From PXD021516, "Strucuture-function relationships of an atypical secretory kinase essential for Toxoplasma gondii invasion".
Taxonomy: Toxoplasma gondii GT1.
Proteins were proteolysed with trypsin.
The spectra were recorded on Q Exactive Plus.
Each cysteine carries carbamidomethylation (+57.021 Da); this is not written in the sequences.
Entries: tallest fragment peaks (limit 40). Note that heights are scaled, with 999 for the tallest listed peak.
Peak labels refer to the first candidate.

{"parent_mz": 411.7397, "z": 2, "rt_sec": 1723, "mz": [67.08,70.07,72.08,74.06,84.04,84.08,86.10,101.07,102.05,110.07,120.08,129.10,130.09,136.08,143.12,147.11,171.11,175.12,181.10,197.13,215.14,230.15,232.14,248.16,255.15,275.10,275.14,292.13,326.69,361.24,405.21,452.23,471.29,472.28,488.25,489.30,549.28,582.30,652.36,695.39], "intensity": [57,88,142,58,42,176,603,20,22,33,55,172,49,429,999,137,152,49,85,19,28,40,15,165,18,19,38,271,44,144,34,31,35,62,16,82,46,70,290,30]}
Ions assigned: 74.06 = immonium T, 84.04 = immonium Q-NH3, 84.08 = immonium K-NH3, 86.10 = immonium L/I, 101.07 = immonium Q, 129.10 = y1-H2O, 130.09 = y1-NH3, 136.08 = immonium Y, 143.12 = a2, 147.11 = y1, 171.11 = b2, 197.13 = int(IT-H2O), 215.14 = int(IT), 230.15 = y2-H2O, 248.16 = y2, 292.13 = int(YQ), 326.69 = y5²⁺, 361.24 = y3, 405.21 = int(LYQ), 471.29 = y4-H2O, 472.28 = y4-NH3, 489.30 = y4, 652.36 = y5
Best candidate: GLYQITK (99%)
Modified residues: none; Formula: C38H63N9O11; Mass error: +0.2 ppm; Share of listed intensity explained: 83%; Bonds covered: 5 of 6; Protein: Alba 1 (TGGT1_221380, A0A125YMA6); Species: Toxoplasma gondii; Order taken from the database: G1-L2